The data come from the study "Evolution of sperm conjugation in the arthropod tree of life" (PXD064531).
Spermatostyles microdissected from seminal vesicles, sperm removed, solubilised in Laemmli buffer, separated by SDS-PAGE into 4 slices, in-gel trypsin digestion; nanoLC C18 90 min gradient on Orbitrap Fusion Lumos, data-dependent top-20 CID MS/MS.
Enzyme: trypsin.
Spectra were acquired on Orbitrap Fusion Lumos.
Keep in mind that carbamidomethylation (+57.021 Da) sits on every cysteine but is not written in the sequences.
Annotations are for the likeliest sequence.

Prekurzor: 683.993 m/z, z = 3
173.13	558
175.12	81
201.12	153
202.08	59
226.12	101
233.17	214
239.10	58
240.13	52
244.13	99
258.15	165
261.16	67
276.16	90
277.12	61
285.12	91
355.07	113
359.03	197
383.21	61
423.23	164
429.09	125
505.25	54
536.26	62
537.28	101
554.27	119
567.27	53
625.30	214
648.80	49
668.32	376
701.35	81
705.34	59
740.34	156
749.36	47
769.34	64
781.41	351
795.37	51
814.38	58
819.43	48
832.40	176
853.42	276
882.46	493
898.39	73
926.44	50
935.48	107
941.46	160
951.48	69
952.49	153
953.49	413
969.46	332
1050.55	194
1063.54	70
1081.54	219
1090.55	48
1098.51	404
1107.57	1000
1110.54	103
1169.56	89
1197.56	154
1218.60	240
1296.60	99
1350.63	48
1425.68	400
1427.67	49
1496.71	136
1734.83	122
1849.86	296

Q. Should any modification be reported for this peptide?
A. The answer is no.

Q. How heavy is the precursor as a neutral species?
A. Neutral mass: 2048.957 Da; formula: (m/z − 1.00728) × 3.

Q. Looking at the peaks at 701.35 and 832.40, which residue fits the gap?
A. gap=131.05; residue=methionine (M); residue mass=131.04

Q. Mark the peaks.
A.
  276.16 y2+ +EK
  423.23 y3+ +F
  554.27 y4+ +M
  625.30 y5+ +A
  740.34 y6+ +D
  853.42 y7+ +L
  952.49 y8+ +V
  1081.54 y9+ +E
  1218.60 y10+ +H
  1734.83 y14+
  1849.86 y15+ +D
  201.12 b2+ +SL
  701.35 b6+
  832.40 b7+ +M
  969.46 b8+ +H
  1098.51 b9+ +E
  1197.56 b10+ +V
  1425.68 b12+ +LD
  1496.71 b13+ +A
  814.38 b14++ +M
  258.15 y2-H2O+
  536.26 y4-H2O+
  935.48 y8-NH3+
  1063.54 y9-H2O+
  795.37 y13-NH3++
  173.13 a2+
  941.46 a8+
  1169.56 a10+
  244.13 DK internal
  277.12 FE internal

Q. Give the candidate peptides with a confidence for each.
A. SLDKEQMHEVLDAMFEK (firm, 99%)
Apparently also in the isolation window: FLGPATLMQAYR, 2+, precursor 684.36. Ions: y1+ 175.12, b2+ 261.16, y4+ 537.28, y5+ 668.32, y6+ 781.41, y7+ 882.46, y8+ 953.49, y9+ 1050.55, y10+ 1107.57